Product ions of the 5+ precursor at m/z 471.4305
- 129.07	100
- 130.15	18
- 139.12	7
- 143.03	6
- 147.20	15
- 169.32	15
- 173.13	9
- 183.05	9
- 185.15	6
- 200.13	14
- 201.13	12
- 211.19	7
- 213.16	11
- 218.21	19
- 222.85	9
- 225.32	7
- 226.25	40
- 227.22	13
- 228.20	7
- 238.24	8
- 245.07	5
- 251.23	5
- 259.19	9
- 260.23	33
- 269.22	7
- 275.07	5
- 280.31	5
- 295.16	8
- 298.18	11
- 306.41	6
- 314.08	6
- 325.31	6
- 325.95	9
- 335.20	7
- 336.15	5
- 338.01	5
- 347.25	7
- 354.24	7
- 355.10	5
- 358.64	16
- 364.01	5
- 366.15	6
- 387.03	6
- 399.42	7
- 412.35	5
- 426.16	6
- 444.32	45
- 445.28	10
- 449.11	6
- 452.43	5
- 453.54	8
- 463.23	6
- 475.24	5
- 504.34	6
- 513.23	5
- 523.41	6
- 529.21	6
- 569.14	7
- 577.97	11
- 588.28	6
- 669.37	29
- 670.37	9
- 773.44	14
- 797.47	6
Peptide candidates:
1. AKS[+79.9663]PM[+15.9949]PKS[+79.9663]PVEEVKPKPEAK: almost certain, 99%
Modified residues: phosphorylation on S3, oxidation on M5 and phosphorylation on S8 | Elemental formula: C97H167N25O36P2S | Theoretical neutral mass: 2352.1202 Da | Cleavages seen: 8 of 19 | Protein: Neurofilament medium polypeptide (Nefm, P08553) | Location: 603-622 | Protein's organism: Mus musculus
Labelled peaks:
- 129.07	100 [y1-H2O]
- 130.15	18 [?]
- 139.12	7 [?]
- 143.03	6 [?]
- 147.20	15 [y1]
- 169.32	15 [?]
- 173.13	9 [?]
- 183.05	9 [?]
- 185.15	6 [?]
- 200.13	14 [b2]
- 201.13	12 [?]
- 211.19	7 [?]
- 213.16	11 [?]
- 218.21	19 [y2]
- 222.85	9 [y4 2+]
- 225.32	7 [?]
- 226.25	40 [?]
- 227.22	13 [?]
- 228.20	7 [?]
- 238.24	8 [?]
- 245.07	5 [?]
- 251.23	5 [?]
- 259.19	9 [?]
- 260.23	33 [?]
- 269.22	7 [b3-H3PO4]
- 275.07	5 [?]
- 280.31	5 [?]
- 295.16	8 [?]
- 298.18	11 [?]
- 306.41	6 [?]
- 314.08	6 [?]
- 325.31	6 [?]
- 325.95	9 [?]
- 335.20	7 [?]
- 336.15	5 [?]
- 338.01	5 [?]
- 347.25	7 [y3]
- 354.24	7 [?]
- 355.10	5 [?]
- 358.64	16 [?]
- 364.01	5 [?]
- 366.15	6 [?]
- 387.03	6 [?]
- 399.42	7 [?]
- 412.35	5 [?]
- 426.16	6 [?]
- 444.32	45 [y4]
- 445.28	10 [y4 13C]
- 449.11	6 [?]
- 452.43	5 [?]
- 453.54	8 [b8-H3PO4 2+]
- 463.23	6 [?]
- 475.24	5 [?]
- 504.34	6 [?]
- 513.23	5 [?]
- 523.41	6 [?]
- 529.21	6 [?]
- 569.14	7 [?]
- 577.97	11 [y10 2+]
- 588.28	6 [?]
- 669.37	29 [y6]
- 670.37	9 [y6 13C]
- 773.44	14 [?]
- 797.47	6 [y7]

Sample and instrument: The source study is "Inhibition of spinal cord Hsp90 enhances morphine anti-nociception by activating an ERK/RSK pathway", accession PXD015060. Taxonomy: Mus musculus. Sample details: material: spinal cord lysate; extract: SDS-PAGE gel slice, in-gel trypsin digest. The mass spectrometer was Orbitrap Fusion Lumos. MS2 resolution: low (0.5 m/z tolerance).